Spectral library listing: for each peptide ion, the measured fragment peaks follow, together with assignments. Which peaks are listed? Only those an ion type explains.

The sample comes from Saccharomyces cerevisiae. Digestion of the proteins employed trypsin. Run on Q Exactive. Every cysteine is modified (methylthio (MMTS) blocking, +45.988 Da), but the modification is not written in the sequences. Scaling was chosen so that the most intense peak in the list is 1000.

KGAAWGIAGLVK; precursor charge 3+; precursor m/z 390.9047
m/z 84.081 (343) K-NH3 immonium, m/z 86.097 (1000) L/I immonium, m/z 120.081 (51) b3-H2O 2+, m/z 129.102 (216) y1-H2O
m/z 130.086 (108) y1-NH3, m/z 143.118 (112) internal GI-CO, m/z 147.112 (271) y1, m/z 159.091 (193) W immonium
m/z 171.113 (49) internal GI, m/z 228.171 (21) y2-H2O, m/z 242.150 (219) internal GIA, m/z 246.181 (195) y2
m/z 257.159 (22) b3, m/z 328.197 (75) b4, m/z 341.217 (51) internal AGLV, m/z 359.263 (38) y3
m/z 416.286 (237) y4, m/z 487.323 (514) y5, m/z 514.274 (47) b5, m/z 543.304 (59) a6
m/z 553.287 (61) b6-H2O, m/z 571.298 (385) b6, m/z 600.405 (51) y6, m/z 657.428 (122) y7
m/z 684.381 (59) b7
Conf.: 0.99

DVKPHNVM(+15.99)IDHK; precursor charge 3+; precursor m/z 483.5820
m/z 110.071 (314) H immonium, m/z 129.102 (1000) y1-H2O, m/z 130.086 (111) y1-NH3, m/z 147.113 (195) y1
m/z 187.107 (464) a2, m/z 200.102 (30) y3 2+, m/z 215.103 (32) b2, m/z 266.161 (114) y2-H2O
m/z 284.171 (240) y2, m/z 289.158 (23) b5 2+, m/z 346.179 (112) b6 2+, m/z 363.215 (23) internal KPH
m/z 505.247 (38) y8 2+, m/z 512.286 (30) y4, m/z 544.769 (76) y9-H2O 2+, m/z 553.773 (92) y9 2+
m/z 577.307 (102) b5, m/z 595.323 (74) y5-CH4SO, m/z 617.819 (29) y10 2+, m/z 659.317 (78) y5
m/z 758.381 (31) y6
Conf.: 0.99

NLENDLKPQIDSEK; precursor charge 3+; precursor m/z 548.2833
m/z 129.102 (721) y1-H2O, m/z 130.086 (162) y1-NH3, m/z 147.113 (283) y1, m/z 200.139 (967) a2
m/z 201.124 (290) internal DL-CO, m/z 215.139 (75) internal LE-CO, m/z 226.118 (39) internal PQ, m/z 228.135 (245) b2
m/z 229.118 (264) internal DL, m/z 230.078 (81) internal ND, m/z 242.186 (40) internal LK, m/z 243.134 (36) internal LE
m/z 258.144 (35) y2-H2O, m/z 341.109 (146) internal END-H2O, m/z 343.162 (38) internal NDL, m/z 357.179 (39) b3
m/z 359.119 (134) internal END, m/z 363.191 (241) y3, m/z 408.710 (31) y7 2+, m/z 454.230 (87) b8-NH3 2+
m/z 472.204 (33) internal LEND, m/z 478.220 (169) y4, m/z 529.297 (36) y9 2+, m/z 591.297 (92) y5
m/z 643.835 (82) y11 2+, m/z 699.348 (68) y12-H2O 2+, m/z 699.848 (87) y12-NH3 2+, m/z 708.359 (139) y12 2+
m/z 798.402 (75) y7-H2O, m/z 816.409 (1000) y7, m/z 944.495 (143) y8, m/z 1057.588 (32) y9
Conf.: 0.99